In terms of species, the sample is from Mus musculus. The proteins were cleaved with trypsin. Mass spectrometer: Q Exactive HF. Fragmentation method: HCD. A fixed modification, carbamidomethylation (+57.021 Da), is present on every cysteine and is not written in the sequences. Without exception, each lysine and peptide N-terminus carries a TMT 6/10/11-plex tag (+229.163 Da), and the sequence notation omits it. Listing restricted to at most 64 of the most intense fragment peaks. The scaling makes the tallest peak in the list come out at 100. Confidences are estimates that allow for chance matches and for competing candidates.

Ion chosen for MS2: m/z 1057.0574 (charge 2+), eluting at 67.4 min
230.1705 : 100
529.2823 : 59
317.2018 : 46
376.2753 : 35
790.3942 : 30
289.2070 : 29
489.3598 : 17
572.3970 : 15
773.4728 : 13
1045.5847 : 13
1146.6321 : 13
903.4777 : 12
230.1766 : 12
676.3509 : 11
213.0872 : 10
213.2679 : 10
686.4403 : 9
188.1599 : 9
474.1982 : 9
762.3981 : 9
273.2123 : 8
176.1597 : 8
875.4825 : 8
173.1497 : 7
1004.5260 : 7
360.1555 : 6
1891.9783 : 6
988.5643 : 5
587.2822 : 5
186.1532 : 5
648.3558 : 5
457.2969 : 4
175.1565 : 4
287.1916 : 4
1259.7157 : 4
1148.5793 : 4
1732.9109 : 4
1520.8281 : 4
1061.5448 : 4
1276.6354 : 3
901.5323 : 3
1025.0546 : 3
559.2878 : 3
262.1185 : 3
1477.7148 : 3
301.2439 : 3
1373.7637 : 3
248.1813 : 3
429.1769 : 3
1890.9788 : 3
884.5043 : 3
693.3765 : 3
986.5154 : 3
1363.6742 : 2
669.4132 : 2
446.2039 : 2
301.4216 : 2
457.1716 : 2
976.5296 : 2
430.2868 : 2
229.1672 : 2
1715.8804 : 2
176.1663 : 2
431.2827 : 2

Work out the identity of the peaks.
y1 +K 376.2753, y2 +L 489.3598, b1 +S 317.2018, b3 +PD 529.2823, b4 +F 676.3509, b5 +N 790.3942, b6 +L 903.4777, b7 +T 1004.5260, b8 +G 1061.5448, b9 +S 1148.5793, b10 +Q 1276.6354, b11 +S 1363.6742, b12 +N 1477.7148, y3-CH4SO 572.3970, y4-CH4SO 686.4403, y5-CH4SO 773.4728, y6-CH4SO 901.5323, y7-CH4SO 988.5643, y8-CH4SO 1045.5847, y9-CH4SO 1146.6321, y10-CH4SO 1259.7157, y11-CH4SO 1373.7637, y12-CH4SO 1520.8281, y14-CH4SO 1732.9109, b7-H2O 986.5154, a1 289.2070, a4 648.3558, a5 762.3981, a6 875.4825, a7 976.5296, precursor-CH4SO++ 1025.0546, int PD 213.0872, int FN 262.1185, int PDF 360.1555, int PDFN 474.1982, int PDFNL 587.2822, whole tag 230.1705

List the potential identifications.
SPDFNLTGSQSNM[Oxidation]LK (99%)